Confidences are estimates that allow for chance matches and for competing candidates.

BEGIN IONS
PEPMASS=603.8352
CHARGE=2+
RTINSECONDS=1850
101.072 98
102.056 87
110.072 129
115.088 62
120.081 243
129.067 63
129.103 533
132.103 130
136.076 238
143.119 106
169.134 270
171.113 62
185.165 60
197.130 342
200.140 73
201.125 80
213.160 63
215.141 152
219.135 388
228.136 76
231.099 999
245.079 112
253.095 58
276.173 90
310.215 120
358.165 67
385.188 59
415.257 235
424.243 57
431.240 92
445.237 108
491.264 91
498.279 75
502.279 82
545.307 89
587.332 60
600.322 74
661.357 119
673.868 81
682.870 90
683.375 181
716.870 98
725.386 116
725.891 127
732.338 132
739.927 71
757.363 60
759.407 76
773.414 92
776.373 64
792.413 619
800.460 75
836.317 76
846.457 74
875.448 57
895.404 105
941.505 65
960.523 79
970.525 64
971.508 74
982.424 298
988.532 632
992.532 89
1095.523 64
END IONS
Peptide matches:
  SKQFIGMPVIS 0.98
PTMs: none
Chemical formula: C55H91N13O15S
Theoretical neutral mass: 1205.6478 Da
Explained intensity: 29%
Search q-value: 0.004
Protein match: Photosystem reaction center subunit H (GFC01_13450, A0A6N7IT35)
Location: 4-14
Neutral mass: 1205.656 Da
Peak identities:
  988.532 b(9)
  792.413 b(7)
  219.135 y(2)
  120.081 imm. F
  415.257 y(4)
  310.215 int(PVI)
  445.237 b(8)++
  101.072 imm. Q
  491.264 b(4)
  201.125 y(2)-H2O
  971.508 b(9)-NH3
  970.525 b(9)-H2O

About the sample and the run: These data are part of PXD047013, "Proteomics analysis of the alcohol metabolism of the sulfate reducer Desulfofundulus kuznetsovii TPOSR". Sample species: Desulfofundulus sp. TPOSR. Experimental condition: strain: TPOSR (DSM 110707); genome: GCF_011393055.1; material: cells; treatment: methanol (20 mM) as electron donor; time: mid-exponential phase. The protease here was trypsin. Instrument = Orbitrap Exploris 480; fragmentation = HCD.